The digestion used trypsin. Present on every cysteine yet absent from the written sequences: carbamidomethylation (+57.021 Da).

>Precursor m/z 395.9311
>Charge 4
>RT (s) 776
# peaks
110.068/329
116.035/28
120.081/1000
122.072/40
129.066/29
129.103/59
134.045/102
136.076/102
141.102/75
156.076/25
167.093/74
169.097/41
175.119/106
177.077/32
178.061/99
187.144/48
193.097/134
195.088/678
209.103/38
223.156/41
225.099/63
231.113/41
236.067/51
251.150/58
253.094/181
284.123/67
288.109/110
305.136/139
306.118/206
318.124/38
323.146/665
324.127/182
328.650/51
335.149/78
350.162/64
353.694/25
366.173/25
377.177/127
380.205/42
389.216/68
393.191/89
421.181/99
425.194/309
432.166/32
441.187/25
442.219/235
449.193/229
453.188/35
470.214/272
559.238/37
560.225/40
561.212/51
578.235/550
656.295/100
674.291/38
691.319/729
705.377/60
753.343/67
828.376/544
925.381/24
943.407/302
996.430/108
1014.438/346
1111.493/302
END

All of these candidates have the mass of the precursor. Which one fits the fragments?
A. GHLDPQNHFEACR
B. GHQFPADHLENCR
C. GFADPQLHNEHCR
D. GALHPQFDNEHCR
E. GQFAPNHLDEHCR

B - GHQFPADHLENCR.

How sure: 0.99
Assignments:
- 120.081: imm(F)
- 141.102: internal PA-CO
- 167.093: a2
- 169.097: internal PA
- 175.119: y1
- 177.077: b2-H2O
- 195.088: b2
- 223.156: internal HL-CO
- 225.099: y3^2
- 251.150: internal HL
- 253.094: internal DH
- 284.123: internal PAD
- 305.136: b3-H2O
- 306.118: b3-NH3
- 318.124: y2-NH3
- 323.146: b3
- 335.149: y2
- 421.181: internal PADH
- 432.166: y3-NH3
- 442.219: a4
- 449.193: y3
- 453.188: b4-NH3
- 470.214: b4
- 560.225: y4-H2O
- 561.212: y4-NH3
- 578.235: y4
- 674.291: y5-NH3
- 691.319: y5
- 828.376: y6
- 943.407: y7
- 996.430: y8-H2O
- 1014.438: y8
- 1111.493: y9